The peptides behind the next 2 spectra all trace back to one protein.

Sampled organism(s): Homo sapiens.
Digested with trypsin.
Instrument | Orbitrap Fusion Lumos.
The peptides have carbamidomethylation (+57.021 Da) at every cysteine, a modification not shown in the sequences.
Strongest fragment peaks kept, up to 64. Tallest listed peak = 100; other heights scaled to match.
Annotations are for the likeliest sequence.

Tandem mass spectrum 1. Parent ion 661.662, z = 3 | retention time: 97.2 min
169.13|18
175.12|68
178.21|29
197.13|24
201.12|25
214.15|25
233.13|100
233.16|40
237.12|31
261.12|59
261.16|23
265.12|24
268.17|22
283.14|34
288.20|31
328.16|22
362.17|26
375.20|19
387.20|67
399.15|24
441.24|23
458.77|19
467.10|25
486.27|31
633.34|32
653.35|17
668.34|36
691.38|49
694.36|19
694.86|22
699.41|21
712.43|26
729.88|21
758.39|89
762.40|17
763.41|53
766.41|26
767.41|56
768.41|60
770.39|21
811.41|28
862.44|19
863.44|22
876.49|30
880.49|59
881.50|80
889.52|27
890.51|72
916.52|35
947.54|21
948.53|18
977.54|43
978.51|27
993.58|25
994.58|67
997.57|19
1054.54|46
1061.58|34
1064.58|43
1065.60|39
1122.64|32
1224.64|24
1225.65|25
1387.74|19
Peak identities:
  175.12 y1
  233.13 a2
  261.12 b2
  362.17 b3
  387.20 y3
  486.27 y4
  633.34 y5
  694.36 y12++
  694.86 y12++ M+1
  729.88 y13++
  770.39 y6
  811.41 y14++
  1054.54 y9
  1224.64 y11
  1225.65 y11 M+1
Best hit: PYTYAYGLGLNHFVPDR
How sure: very strong

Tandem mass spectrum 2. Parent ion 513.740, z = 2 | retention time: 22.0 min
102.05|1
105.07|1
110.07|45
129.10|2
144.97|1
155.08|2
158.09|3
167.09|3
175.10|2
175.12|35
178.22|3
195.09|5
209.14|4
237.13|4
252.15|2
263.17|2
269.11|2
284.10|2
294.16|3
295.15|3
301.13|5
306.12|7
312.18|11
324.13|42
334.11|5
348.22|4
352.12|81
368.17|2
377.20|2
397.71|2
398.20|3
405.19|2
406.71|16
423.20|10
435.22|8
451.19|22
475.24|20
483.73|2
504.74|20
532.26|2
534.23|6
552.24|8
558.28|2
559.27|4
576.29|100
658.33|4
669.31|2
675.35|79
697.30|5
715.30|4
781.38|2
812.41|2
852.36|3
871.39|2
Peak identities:
  102.05 Imm-E
  110.07 Imm-H
  158.09 y1-NH3
  167.09 int GH-CO
  175.12 y1
  195.09 int GH
  209.14 int HV-CO
  237.13 int HV
  295.15 y2-NH3
  301.13 int YH
  312.18 y2
  324.13 a3
  334.11 b3-H2O
  352.12 b3
  397.71 y6-H2O++
  398.20 y6-NH3++
  406.71 y6++
  423.20 a4
  435.22 y7++
  451.19 b4
  475.24 y3
  504.74 parent-H2O++
  534.23 b5-H2O
  552.24 b5
  558.28 y4-H2O
  559.27 y4-NH3
  576.29 y4
  658.33 y5-NH3
  675.35 y5
  697.30 b6-H2O
  715.30 b6
  812.41 y6
  852.36 b7
Best hit: (fo)-EGHVTYHR
How sure: strong

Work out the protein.
Retinoid isomerohydrolase (RPE65, Q16518).

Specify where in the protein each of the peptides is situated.
EGHVTYHR (74-81), PYTYAYGLGLNHFVPDR (430-446).

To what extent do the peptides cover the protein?
They cover 5% of the protein, 25 of its 533 residues.